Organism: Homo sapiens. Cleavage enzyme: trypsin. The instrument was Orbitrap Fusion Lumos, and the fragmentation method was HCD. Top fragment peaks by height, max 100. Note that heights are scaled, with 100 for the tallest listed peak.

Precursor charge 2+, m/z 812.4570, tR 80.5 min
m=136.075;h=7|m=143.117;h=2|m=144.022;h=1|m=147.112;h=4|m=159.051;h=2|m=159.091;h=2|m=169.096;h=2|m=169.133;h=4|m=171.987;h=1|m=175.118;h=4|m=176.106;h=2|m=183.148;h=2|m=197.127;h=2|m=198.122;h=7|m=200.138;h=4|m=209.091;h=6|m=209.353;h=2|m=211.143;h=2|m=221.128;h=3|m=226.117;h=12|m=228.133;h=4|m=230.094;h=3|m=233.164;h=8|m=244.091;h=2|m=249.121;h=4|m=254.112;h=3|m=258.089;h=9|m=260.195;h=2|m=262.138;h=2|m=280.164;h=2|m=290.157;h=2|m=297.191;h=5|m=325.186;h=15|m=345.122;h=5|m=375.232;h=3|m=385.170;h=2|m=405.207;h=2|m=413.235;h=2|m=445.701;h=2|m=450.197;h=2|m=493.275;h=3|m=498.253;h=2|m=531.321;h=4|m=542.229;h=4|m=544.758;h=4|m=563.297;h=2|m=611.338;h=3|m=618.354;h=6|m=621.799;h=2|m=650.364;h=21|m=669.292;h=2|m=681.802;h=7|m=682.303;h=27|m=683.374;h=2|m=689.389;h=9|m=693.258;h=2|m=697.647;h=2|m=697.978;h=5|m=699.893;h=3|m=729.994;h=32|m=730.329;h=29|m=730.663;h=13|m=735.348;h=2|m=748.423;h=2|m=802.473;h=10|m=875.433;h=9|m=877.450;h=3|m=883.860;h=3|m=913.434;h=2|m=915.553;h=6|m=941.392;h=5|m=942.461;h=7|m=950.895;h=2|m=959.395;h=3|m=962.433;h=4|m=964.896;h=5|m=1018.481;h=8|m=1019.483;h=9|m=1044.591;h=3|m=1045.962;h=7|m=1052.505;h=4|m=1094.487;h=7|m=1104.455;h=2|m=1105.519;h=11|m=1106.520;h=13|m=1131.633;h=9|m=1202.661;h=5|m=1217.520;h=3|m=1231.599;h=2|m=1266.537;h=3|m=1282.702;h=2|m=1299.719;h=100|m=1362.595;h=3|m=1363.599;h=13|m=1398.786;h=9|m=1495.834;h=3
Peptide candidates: {"[Carbamidomethyl]-APVPASELLASGVLSR": 0.85}
Formula: C71H122N20O23 | Explained intensity: 41% | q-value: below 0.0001 | Protein match: Plectin (PLEC, Q15149) | Protein positions: 3447-3462 | Precursor neutral mass: 1622.899 Da
Annotated peaks: y1 175.118, y3 375.232, y5 531.321, y6 618.354, y7 689.389, y8 802.473, y9 915.553, y10 1044.591, y11 1131.633, y12 1202.661, y13 1299.719, y13^2 650.364, y14 1398.786, y14^2 699.893, y15 1495.834, y15^2 748.423, b2 226.117, b3 325.186, b5 493.275, y13-17 1282.702, a2 198.122, a3 297.191, int. PASE 385.170, int. PASEL 498.253, int. PASELL 611.338